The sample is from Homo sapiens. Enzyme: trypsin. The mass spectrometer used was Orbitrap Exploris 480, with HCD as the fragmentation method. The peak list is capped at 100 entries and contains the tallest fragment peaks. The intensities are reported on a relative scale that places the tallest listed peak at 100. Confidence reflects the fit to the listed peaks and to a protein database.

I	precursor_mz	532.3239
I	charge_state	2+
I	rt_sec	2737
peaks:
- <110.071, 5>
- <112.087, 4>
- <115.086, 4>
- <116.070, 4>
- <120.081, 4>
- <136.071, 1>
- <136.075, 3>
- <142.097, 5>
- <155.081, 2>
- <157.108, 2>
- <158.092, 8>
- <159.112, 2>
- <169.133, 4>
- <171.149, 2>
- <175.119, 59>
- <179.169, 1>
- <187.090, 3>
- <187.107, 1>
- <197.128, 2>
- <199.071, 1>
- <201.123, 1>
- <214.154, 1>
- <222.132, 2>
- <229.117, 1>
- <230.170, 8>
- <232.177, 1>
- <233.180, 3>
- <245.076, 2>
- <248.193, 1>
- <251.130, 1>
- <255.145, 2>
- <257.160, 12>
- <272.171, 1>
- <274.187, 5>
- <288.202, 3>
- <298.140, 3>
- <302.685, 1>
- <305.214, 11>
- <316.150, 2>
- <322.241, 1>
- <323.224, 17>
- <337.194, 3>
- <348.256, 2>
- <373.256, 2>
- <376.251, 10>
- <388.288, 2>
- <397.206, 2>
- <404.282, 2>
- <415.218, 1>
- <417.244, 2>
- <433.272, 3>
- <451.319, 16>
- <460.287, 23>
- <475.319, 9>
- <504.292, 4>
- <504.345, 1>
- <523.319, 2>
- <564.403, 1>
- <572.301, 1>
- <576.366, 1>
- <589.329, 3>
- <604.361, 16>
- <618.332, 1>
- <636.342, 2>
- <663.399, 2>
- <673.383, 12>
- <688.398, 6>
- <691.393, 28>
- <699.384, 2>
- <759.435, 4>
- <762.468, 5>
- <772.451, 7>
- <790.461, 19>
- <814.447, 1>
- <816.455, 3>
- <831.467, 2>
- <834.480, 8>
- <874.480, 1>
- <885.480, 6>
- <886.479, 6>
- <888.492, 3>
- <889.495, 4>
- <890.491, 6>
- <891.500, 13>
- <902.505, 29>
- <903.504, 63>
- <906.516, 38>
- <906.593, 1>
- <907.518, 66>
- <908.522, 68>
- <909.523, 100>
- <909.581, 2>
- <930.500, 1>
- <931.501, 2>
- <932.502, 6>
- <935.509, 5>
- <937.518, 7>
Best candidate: (tmtpro)-AVESVVR
Estimated confidence: confident, 99%
Lower-ranked matches: none
Monoisotopic mass: 1062.6358 Da; Error: -2.4 ppm; Measured neutral mass: 1062.633 Da
Ion assignments:
immonium R-17 112.087
y(1)-18 157.108
y(1)-17 158.092
y(1) 175.119
y(4)-17^2 222.132
y(2)-17 257.160
y(2) 274.187
internal-VES-18 298.140
tag ion 305.214
internal-VES 316.150
a(1) 348.256
y(3) 373.256
b(1) 376.251
internal-VESV 415.218
y(4) 460.287
b(2) 475.319
parent-18^2 523.319
y(5)-17 572.301
a(3) 576.366
y(5) 589.329
b(3) 604.361
a(4) 663.399
b(4)-18 673.383
y(6) 688.398
b(4) 691.393
a(5) 762.468
b(5)-18 772.451
b(5) 790.461